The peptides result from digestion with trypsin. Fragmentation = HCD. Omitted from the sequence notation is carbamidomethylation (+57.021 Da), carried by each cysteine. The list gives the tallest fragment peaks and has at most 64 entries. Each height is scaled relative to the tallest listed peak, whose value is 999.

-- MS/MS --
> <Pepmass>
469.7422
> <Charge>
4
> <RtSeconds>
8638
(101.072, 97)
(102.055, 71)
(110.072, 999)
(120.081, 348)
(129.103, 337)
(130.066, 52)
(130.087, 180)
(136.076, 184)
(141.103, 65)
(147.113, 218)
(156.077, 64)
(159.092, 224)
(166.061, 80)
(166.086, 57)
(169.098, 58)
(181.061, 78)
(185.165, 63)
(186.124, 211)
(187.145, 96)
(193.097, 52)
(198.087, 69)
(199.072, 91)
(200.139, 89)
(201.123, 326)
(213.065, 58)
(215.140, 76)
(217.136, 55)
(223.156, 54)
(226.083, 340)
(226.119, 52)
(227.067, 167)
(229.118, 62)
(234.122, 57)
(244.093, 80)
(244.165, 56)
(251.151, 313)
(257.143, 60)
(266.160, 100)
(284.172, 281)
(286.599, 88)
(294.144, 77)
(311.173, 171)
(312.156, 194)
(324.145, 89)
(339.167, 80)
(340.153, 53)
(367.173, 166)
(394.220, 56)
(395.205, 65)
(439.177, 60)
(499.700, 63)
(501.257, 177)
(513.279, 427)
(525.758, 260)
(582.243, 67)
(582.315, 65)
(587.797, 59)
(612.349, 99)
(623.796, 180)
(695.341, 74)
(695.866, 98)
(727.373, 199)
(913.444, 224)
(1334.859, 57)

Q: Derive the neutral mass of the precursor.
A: Taking the proton mass 1.00728 off the m/z and then multiplying by 4 gives 1874.940 Da.

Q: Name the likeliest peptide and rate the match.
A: QDIENILHWN[+0.9840]VTQHK - 99%

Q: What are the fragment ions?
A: [(147.113, "y1"), (284.172, "y2"), (513.279, "y4"), (257.143, "y4^2+"), (612.349, "y5"), (727.373, "y6"), (525.758, "y8^2+"), (695.866, "y11^2+"), (244.093, "b2"), (129.103, "y1-H2O"), (130.087, "y1-NH3"), (266.160, "y2-H2O"), (394.220, "y3-H2O"), (395.205, "y3-NH3"), (226.083, "b2-H2O"), (227.067, "b2-NH3"), (339.167, "b3-H2O"), (340.153, "b3-NH3"), (695.341, "b6-H2O"), (623.796, "b10-H2O^2+"), (101.072, "a1"), (201.123, "internal VT"), (223.156, "internal LH-CO"), (229.118, "internal DI"), (251.151, "internal LH"), (324.145, "internal HW"), (367.173, "internal TQH"), (102.055, "Imm-E"), (110.072, "Imm-H"), (159.092, "Imm-W")]

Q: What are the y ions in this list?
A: y1, y2, y4, y5, y6, y8 and y11.

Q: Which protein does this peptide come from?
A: Cytoplasmic aconitate hydratase (ACO1, P21399), residues 58 to 72.

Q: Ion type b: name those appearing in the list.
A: b2.

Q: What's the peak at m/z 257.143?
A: m/z 257.143 is y4^2+: the last 4 residues (TQHK), charge 2+.